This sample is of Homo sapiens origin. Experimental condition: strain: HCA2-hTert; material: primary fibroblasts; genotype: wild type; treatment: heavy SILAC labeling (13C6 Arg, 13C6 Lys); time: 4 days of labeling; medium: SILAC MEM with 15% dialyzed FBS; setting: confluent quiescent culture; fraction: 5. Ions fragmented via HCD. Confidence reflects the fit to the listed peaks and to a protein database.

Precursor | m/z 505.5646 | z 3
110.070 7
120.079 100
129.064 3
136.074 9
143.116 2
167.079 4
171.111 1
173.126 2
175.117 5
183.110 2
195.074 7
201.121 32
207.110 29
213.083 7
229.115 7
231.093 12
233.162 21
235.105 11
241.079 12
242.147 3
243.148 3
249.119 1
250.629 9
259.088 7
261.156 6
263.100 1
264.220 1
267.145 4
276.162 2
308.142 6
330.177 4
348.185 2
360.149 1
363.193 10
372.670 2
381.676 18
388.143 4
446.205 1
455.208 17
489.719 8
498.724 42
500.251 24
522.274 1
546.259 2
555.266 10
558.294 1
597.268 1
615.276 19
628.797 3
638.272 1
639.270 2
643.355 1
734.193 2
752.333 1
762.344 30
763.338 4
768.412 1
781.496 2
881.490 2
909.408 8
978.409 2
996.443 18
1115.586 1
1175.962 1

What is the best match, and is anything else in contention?
EEFLSFFDHSTR (0.99)

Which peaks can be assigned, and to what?
175.117	y1+
276.162	y2+
363.193	y3+
500.251	y4+
250.629	y4++
615.276	y5+
308.142	y5++
762.344	y6+
381.676	y6++
909.408	y7+
455.208	y7++
996.443	y8+
498.724	y8++
555.266	y9++
628.797	y10++
259.088	b2+
597.268	y5-H2O+
372.670	y6-H2O++
446.205	y7-H2O++
489.719	y8-H2O++
546.259	y9-H2O++
241.079	b2-H2O+
388.143	b3-H2O+
231.093	a2+
173.126	LS-CO internal
183.110	LS-H2O internal
201.121	LS internal
207.110	SF-CO internal
233.162	FL-CO internal
235.105	SF internal
261.156	FL internal
263.100	FD internal
330.177	FLS-H2O internal
348.185	FLS internal
110.070	imm(H)
120.079	imm(F)

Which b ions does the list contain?
b2.